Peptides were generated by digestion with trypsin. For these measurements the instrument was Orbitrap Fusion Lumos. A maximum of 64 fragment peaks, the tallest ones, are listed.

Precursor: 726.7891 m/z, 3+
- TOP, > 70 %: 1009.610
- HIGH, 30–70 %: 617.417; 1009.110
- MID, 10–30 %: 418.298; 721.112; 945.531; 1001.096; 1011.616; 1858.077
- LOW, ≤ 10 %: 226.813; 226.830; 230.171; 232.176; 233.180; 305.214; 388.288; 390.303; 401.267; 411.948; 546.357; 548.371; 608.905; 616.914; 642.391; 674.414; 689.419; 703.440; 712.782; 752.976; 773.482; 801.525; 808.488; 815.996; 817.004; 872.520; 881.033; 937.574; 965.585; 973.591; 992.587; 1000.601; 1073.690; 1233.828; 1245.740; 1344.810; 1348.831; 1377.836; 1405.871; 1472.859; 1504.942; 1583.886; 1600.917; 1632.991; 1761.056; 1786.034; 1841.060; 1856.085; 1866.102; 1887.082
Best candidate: (tmtpro)-LQQVGDK(tmtpro)PRPK(tmtpro)
ID confidence: 99%
Could also be: n/a
Precursor mass error: -0.5 ppm
Intensity explained: 35%
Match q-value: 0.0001
Precursor neutral mass: 2177.345 Da
Order taken from the database: G5-D6, P8-R9, P10-K11
What each peak is: 305.214 intact tag, 390.303 a1+, 401.267 y4++, 418.298 b1+, 546.357 b2+, 548.371 y2+, 608.905 y5-NH3++, 617.417 y5++, 674.414 b3+, 689.419 b7++, 703.440 y7++, 721.112 precursor-NH3+++, 752.976 y8++, 773.482 b4+, 801.525 y4+, 808.488 y9-NH3++, 815.996 b9++, 817.004 y9++, 872.520 y10-NH3++, 881.033 y10++, 945.531 b6+, 1233.828 y5+, 1377.836 b7+, 1405.871 y7+, 1504.942 y8+, 1632.991 y9+, 1761.056 y10+